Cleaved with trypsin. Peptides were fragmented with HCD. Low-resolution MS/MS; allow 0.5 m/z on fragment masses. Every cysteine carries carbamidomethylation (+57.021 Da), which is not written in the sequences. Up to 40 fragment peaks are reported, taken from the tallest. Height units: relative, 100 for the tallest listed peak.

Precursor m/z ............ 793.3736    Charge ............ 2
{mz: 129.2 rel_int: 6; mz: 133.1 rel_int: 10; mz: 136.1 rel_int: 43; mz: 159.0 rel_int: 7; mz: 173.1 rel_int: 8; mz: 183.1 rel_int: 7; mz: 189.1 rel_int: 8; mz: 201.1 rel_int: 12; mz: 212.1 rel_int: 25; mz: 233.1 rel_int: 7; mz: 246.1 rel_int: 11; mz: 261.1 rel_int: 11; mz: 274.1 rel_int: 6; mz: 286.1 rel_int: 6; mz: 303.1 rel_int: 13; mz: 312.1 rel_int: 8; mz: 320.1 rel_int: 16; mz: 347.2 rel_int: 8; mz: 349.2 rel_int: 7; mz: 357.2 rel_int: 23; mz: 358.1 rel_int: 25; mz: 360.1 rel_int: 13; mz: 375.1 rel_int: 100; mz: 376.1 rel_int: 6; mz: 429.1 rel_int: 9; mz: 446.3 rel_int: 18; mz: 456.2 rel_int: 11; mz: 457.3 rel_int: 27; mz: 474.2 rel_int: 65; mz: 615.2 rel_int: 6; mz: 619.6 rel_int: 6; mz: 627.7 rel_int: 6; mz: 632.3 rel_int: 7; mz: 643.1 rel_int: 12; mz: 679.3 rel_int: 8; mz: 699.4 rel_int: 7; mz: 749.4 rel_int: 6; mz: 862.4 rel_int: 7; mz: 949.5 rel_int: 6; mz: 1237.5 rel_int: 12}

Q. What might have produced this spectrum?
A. LSESGFKLSCQCLG
Estimated probability: 99%

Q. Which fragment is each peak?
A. 173.1 a(2); 183.1 b(2)-H2O; 189.1 y(2); 201.1 b(2); 312.1 b(3)-H2O; 349.2 y(3); 375.1 b(7)++; 446.3 a(5); 456.2 b(5)-H2O; 474.2 b(5); 699.4 b(12)++; 749.4 b(7); 862.4 b(8); 949.5 b(9); 1237.5 b(11)